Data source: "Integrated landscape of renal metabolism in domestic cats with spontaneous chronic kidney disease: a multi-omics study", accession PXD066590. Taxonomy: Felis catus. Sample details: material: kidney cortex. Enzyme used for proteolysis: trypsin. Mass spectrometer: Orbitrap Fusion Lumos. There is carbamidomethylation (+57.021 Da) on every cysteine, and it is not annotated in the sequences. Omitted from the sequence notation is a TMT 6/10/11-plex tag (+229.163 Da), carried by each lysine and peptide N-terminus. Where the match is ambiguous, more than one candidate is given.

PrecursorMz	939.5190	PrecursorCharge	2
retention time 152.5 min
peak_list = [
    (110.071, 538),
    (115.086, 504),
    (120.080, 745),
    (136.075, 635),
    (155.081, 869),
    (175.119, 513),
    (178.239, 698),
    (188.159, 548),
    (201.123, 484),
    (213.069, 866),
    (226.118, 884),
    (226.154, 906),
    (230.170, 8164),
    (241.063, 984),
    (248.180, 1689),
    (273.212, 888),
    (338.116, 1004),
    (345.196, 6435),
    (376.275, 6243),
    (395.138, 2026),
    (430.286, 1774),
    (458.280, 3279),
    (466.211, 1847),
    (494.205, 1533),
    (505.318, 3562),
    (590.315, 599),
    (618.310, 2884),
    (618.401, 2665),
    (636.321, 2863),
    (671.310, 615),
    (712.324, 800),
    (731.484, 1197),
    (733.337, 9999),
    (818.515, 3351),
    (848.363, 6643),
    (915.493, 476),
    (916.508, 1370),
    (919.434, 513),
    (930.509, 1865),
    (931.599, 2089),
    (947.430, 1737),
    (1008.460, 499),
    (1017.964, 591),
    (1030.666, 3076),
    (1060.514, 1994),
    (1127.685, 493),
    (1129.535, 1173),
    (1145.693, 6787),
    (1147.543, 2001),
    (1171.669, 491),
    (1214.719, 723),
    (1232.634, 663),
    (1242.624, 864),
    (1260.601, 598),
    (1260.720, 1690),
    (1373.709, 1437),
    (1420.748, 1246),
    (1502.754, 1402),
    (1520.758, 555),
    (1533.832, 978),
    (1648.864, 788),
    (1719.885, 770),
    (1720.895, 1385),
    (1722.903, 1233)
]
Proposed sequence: DICN[Deamidated]DVLSLLEK
Confidence: firm
Theoretical neutral mass: 1877.0222 Da; Mass error: +0.7 ppm; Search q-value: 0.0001; Protein's organism: Felis catus; Precursor neutral mass: 1877.023 Da
Marked peaks: [(201.123, "int(LS)"), (230.170, "whole tag"), (345.196, "b1"), (376.275, "y1"), (430.286, "a2"), (458.280, "b2"), (505.318, "y2"), (590.315, "a3"), (618.310, "b3"), (618.401, "y3"), (731.484, "y4"), (733.337, "b4"), (818.515, "y5"), (848.363, "b5"), (919.434, "a6"), (930.509, "precursor-18^2"), (931.599, "y6"), (947.430, "b6"), (1030.666, "y7"), (1060.514, "b7"), (1127.685, "y8-18"), (1129.535, "b8-18"), (1145.693, "y8"), (1147.543, "b8"), (1242.624, "b9-18"), (1260.720, "y9"), (1373.709, "b10"), (1420.748, "y10"), (1502.754, "b11"), (1533.832, "y11")]